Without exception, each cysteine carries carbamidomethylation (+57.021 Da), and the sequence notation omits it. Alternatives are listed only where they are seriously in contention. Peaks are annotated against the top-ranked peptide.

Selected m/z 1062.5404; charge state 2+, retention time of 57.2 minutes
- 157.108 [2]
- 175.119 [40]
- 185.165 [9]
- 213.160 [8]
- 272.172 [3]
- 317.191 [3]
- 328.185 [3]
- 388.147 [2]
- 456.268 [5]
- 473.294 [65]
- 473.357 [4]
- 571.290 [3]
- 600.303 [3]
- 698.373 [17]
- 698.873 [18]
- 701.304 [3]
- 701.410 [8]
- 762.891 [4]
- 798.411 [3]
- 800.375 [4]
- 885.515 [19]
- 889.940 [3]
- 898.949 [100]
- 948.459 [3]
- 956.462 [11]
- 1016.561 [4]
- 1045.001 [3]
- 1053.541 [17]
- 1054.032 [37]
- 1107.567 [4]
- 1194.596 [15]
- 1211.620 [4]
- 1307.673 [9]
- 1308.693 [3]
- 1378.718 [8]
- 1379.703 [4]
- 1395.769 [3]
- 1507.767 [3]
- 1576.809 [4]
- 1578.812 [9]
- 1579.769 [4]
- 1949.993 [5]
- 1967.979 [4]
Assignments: 175.119 -> y1 +R | 473.294 -> y4 +AAR | 701.410 -> y6 +LD | 1211.620 -> y10 | 698.373 -> y12++ +AL | 762.891 -> y13++ +E | 798.411 -> y14++ +A | 898.949 -> y16++ +SN | 956.462 -> y17++ +D | 213.160 -> b2 +LV | 328.185 -> b3 +D | 600.303 -> b6 +SNA | 800.375 -> b8 +EA | 157.108 -> y1-H2O | 456.268 -> y4-NH3 | 571.290 -> y5-NH3 | 1107.567 -> y9-NH3 | 1194.596 -> y10-NH3 | 1307.673 -> y11-NH3 | 1378.718 -> y12-NH3 | 1507.767 -> y13-NH3 | 1578.812 -> y14-NH3 | 889.940 -> y16-H2O++ | 185.165 -> a2 | 1053.541 -> p-H2O++ | 1054.032 -> p-NH3++ | 388.147 -> internal-DSNA | 698.873 -> y12++ 13C
Call: LVDSNAEALSFFELDAARR
Estimated probability: 99%
Also possible: none in contention
Error: +0.7 ppm
Share of listed intensity explained: 86%
Bonds covered: 10 of 18
Source protein: Soluble lytic murein transglycosylase SdpA (sdpA, A0A0H3C7P1)
Measured neutral mass: 2123.066 Da
Peptide ends: one end was not made by the enzyme
Order taken from the database: L1-V2, S4-N5, S10-E13, L14-D15, A16-R18

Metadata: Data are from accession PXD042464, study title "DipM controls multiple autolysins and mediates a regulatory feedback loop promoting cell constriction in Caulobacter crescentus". Sample origin: Caulobacter vibrioides. The sample: strain: NA1000 derivative; material: cells; extract: anti-FLAG co-immunoprecipitation after formaldehyde crosslinking. Digestion: trypsin. Precursors were fragmented using HCD; instrument: Q Exactive Plus.